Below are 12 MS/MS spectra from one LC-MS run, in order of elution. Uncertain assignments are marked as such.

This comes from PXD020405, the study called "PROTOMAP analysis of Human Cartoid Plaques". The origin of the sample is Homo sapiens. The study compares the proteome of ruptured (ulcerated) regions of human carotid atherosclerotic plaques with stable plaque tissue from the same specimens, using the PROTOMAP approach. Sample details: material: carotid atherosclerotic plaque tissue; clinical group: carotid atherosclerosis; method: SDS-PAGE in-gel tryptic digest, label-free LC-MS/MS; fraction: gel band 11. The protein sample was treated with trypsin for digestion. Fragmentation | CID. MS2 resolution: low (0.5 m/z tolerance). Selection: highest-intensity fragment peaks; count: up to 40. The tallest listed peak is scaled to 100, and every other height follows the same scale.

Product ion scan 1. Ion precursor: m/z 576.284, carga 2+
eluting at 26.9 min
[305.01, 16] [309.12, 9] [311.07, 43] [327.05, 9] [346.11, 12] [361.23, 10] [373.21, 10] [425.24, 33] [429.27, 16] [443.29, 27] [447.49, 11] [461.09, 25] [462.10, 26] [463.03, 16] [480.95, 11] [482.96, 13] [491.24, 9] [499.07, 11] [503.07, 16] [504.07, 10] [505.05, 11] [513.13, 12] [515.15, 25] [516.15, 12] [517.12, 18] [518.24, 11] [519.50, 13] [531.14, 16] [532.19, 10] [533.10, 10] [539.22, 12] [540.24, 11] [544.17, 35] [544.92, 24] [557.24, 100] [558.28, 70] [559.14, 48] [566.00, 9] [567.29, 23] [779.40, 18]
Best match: LGSN[Deamidated]DKEIM[Oxidation]K
Assignment confidence: 80%
Assigned peaks: {"precursor-H2O^2": 567.29, "y6": 779.40, "b4": 373.21, "y8^2": 491.24}

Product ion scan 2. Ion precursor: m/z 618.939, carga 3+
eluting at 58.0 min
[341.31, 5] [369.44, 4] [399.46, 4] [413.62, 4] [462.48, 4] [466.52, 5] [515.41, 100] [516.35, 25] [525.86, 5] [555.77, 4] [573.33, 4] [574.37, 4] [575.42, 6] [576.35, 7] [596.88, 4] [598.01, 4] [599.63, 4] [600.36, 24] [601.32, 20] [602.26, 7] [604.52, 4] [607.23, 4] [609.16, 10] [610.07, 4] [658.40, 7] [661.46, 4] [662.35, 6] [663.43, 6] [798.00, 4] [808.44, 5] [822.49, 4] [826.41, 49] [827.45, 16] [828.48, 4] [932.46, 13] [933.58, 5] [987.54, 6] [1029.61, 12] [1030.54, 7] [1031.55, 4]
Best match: ERDEAGPAPPC[Propionamide]MMHSR
Assignment confidence: 40%
Assigned peaks: {"y8^2": 515.41, "b8": 826.41, "b8 isotope": 827.45, "y7": 932.46, "y8": 1029.61, "y8 isotope": 1030.54, "b6": 658.40, "y7 isotope": 933.58, "b8-H2O": 808.44, "y5": 661.46, "b11^2": 598.01, "b9^2": 462.48, "a5": 573.33}

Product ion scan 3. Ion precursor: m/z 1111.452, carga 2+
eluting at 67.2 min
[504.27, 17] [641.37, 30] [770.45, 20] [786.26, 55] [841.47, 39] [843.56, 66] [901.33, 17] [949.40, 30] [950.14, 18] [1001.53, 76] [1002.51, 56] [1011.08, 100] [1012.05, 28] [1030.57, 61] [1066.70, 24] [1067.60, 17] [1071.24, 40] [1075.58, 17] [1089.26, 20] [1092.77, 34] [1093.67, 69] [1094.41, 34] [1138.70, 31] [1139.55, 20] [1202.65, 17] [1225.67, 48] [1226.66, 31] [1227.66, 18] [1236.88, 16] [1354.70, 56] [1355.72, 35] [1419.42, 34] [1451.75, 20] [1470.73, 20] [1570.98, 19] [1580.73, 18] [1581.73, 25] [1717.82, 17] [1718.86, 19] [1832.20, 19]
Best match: SIGYDDTDESHC[Carbamidomethyl]AEHIESR isolated at M+1
Assignment confidence: 75%
Assigned peaks: {"y17^2": 1011.08, "y8": 1001.53, "y14^2": 843.56, "y11": 1354.70, "y8 isotope": 1002.51, "y13^2": 786.26, "y10": 1225.67, "y7": 841.47, "y11 isotope": 1355.72, "y10 isotope": 1226.66, "y9": 1138.70, "y5": 641.37, "b13 or y12-H2O": 1451.75, "y6": 770.45, "y9 isotope": 1139.55, "b15 isotope": 1718.86, "b14": 1580.73, "y15^2": 901.33, "y4": 504.27, "b11-H2O": 1202.65, "b15": 1717.82}

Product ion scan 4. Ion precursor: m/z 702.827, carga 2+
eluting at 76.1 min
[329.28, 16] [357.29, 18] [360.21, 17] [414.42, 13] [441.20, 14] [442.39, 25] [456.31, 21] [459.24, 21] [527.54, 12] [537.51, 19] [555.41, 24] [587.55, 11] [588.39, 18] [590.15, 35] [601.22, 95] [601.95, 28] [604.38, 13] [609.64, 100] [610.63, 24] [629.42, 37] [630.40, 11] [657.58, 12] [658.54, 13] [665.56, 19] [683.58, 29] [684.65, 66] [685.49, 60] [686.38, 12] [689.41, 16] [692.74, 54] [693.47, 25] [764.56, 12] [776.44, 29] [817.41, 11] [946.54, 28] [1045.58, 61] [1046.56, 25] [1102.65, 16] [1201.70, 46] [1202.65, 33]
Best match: QEELESTEVGVQG
Assignment confidence: 99%
Bonds covered: 7 of 12
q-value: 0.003
Protein's organism: Homo sapiens
Peptide ends: one end was not made by the enzyme
Residues whose order the peaks leave open: Q1-E5, Q12-G13
Assigned peaks: {"b9": 1045.58, "b11": 1201.70, "b5": 629.42, "b11 isotope": 1202.65, "y8": 776.44, "b8": 946.54, "y5-NH3": 442.39, "b9 isotope": 1046.56, "y5": 459.24, "y6": 588.39, "y4": 360.21, "y7": 689.41, "b10": 1102.65, "b7": 817.41, "b5 isotope": 630.40}

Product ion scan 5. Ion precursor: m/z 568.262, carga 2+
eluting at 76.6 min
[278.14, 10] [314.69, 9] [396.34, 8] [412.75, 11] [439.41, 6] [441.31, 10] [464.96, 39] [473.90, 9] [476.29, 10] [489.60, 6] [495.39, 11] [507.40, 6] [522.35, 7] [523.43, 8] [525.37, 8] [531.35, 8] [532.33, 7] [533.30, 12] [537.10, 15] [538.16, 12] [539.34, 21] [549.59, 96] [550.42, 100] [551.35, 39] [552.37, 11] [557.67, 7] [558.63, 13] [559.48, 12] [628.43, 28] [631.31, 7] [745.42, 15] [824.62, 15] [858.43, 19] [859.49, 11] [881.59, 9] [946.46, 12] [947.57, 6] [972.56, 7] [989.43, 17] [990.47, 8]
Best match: YNLNFHEAQ
Assignment confidence: 85%
Bonds covered: 4 of 8
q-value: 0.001
Protein's organism: Homo sapiens
Peptide ends: one end was not made by the enzyme
Residues whose order the peaks leave open: Y1-N2, F5-A8
Assigned peaks: {"y7": 858.43, "b8": 989.43, "y6": 745.42, "b8^2": 495.39, "y7 isotope": 859.49, "b2": 278.14, "b8 isotope": 990.47, "y5": 631.31}

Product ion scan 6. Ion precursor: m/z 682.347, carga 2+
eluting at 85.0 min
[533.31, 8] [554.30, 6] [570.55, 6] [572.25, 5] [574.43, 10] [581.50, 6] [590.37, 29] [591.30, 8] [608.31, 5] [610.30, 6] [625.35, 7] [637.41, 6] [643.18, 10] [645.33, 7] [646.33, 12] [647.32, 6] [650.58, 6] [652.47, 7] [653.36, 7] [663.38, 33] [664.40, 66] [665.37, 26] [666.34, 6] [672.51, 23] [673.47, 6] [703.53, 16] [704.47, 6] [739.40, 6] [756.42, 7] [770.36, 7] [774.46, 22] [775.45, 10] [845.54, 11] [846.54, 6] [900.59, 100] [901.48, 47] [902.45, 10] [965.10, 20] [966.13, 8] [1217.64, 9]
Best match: EHVDRHGC[Propionamide]IVK
Assignment confidence: 35%
Alternatives: DEGC[Carbamidomethyl]KLVTIGSGK (5%)
Assigned peaks for the first candidate: {"y5": 590.37, "b6": 774.46, "b6 isotope": 775.45, "b10": 1217.64, "y4": 533.31, "y5 isotope": 591.30, "b6-H2O": 756.42, "b5": 637.41}

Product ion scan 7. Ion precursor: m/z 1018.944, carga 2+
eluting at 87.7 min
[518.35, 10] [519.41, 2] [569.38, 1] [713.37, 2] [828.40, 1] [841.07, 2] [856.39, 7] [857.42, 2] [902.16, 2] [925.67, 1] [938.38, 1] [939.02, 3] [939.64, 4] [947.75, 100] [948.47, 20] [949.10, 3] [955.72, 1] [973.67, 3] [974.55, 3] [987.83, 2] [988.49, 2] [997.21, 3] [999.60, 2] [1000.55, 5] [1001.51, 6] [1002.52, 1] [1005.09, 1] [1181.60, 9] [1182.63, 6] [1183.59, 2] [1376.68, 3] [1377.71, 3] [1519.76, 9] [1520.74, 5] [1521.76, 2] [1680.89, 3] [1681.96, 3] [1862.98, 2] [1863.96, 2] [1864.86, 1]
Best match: [Formyl]-DGRPLC[Carbamidomethyl]EPC[Carbamidomethyl]YQDTLER
Assignment confidence: 40%
Assigned peaks: {"y15^2": 947.75, "y4": 518.35, "y9": 1181.60, "b12": 1519.76, "b7": 856.39, "y9 isotope": 1182.63, "b12 isotope": 1520.74, "y13": 1680.89, "y13 isotope": 1681.96, "a11": 1376.68, "b7 isotope": 857.42, "y4 isotope": 519.41, "a7": 828.40}

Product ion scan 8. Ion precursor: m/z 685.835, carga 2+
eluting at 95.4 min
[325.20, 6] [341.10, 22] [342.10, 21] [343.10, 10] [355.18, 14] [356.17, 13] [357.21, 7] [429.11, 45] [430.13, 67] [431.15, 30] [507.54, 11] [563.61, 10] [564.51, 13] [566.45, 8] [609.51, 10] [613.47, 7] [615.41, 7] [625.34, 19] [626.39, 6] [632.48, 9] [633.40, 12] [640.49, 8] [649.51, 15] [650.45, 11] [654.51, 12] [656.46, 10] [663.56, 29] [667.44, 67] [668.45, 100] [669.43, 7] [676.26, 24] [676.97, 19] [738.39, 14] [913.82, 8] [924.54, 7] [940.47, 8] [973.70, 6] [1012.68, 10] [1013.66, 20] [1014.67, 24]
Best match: MSDLSVIGHPIDS
Assignment confidence: 60%
Assigned peaks: {"b4-H2O": 429.11, "y6": 625.34, "precursor-H2O^2": 676.97, "y7": 738.39, "b6": 633.40, "b9": 940.47, "y9": 924.54, "b6-H2O": 615.41, "y6 isotope": 626.39}

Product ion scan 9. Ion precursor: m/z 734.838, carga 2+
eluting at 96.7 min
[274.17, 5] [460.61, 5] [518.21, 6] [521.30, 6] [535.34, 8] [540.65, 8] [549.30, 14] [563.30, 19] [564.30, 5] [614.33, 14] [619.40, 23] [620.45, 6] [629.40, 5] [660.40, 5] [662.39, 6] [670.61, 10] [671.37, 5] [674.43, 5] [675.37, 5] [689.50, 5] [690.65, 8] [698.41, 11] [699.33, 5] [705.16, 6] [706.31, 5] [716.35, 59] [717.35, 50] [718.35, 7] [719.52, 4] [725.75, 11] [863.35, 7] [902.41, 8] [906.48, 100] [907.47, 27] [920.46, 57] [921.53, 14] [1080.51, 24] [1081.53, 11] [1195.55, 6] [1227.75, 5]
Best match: GAIFC[Propionamide]PPC[Carbamidomethyl]YDVR
Assignment confidence: 75%
Assigned peaks: {"y7": 906.48, "y7 isotope": 907.47, "y8 or b9": 1080.51, "b5": 563.30, "y9^2": 614.33, "precursor-H2O^2": 725.75, "a5 or y4-NH3": 535.34, "y8^2": 540.65, "b10": 1195.55, "b6": 660.40, "y9": 1227.75, "b5 isotope": 564.30, "y2": 274.17}

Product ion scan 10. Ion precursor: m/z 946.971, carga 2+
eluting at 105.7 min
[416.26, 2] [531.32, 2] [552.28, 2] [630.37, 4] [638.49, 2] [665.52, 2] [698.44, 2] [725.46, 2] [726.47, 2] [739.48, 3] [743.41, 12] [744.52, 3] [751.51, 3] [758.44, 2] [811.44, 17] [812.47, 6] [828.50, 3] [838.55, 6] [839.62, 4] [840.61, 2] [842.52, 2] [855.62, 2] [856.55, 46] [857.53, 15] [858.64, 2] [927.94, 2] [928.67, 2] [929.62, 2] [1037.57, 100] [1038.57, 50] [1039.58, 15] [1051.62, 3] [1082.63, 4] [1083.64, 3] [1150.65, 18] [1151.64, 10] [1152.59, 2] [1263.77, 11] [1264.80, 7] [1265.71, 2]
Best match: C[Propionamide]QLDVLLPEPNC[Carbamidomethyl]PAPR
Assignment confidence: 40%
Assigned peaks: {"y9": 1037.57, "y9 isotope": 1038.57, "b7": 856.55, "y10": 1150.65, "y7": 811.44, "b7 isotope": 857.53, "b6": 743.41, "y11": 1263.77, "y10 isotope": 1151.64, "y11 isotope": 1264.80, "b7-H2O": 838.55, "y7 isotope": 812.47, "b9": 1082.63, "b5": 630.37, "a7": 828.50, "b6 isotope": 744.52, "y13^2": 739.48, "b9 isotope": 1083.64, "b4": 531.32, "b6-NH3": 726.47, "b3": 416.26, "b6-H2O": 725.46}

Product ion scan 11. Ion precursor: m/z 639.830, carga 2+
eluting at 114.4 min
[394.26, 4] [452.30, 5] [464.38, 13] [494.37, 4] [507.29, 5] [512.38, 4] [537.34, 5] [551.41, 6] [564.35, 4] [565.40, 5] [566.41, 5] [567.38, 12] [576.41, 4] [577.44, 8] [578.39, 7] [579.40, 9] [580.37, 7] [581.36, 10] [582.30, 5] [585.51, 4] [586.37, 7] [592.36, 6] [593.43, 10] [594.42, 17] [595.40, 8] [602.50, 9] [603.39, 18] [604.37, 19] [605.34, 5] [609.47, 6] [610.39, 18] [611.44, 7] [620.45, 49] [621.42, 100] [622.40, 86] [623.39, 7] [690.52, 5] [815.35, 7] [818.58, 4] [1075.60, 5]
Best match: no reliable match

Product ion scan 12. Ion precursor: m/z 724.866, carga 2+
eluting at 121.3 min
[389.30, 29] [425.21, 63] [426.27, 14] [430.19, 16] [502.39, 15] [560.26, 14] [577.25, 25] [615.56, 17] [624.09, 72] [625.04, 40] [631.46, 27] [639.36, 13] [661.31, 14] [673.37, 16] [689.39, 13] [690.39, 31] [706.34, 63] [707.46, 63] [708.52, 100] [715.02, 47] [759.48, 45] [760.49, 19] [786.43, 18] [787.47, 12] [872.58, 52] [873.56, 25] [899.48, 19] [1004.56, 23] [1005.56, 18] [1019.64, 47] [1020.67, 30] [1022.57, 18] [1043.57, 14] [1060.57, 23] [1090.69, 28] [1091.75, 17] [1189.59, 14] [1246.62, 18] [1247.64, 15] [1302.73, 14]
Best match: NN[Deamidated]EAFLQELELK
Assignment confidence: 75%
Alternatives: N[Deamidated]NEAFLQELELK (20%)
Protein's organism: Homo sapiens
Assigned peaks for the first candidate: {"y7": 872.58, "y8": 1019.64, "y6": 759.48, "b6": 690.39, "y8 isotope": 1020.67, "y3": 389.30, "y9": 1090.69, "y5": 631.46, "b5": 577.25, "y7 isotope": 873.56, "b9": 1060.57, "y6 isotope": 760.49, "y9 isotope": 1091.75, "b4": 430.19, "b6-NH3": 673.37, "y4": 502.39, "b10": 1189.59, "b9-NH3": 1043.57, "b11": 1302.73, "b5-NH3": 560.26}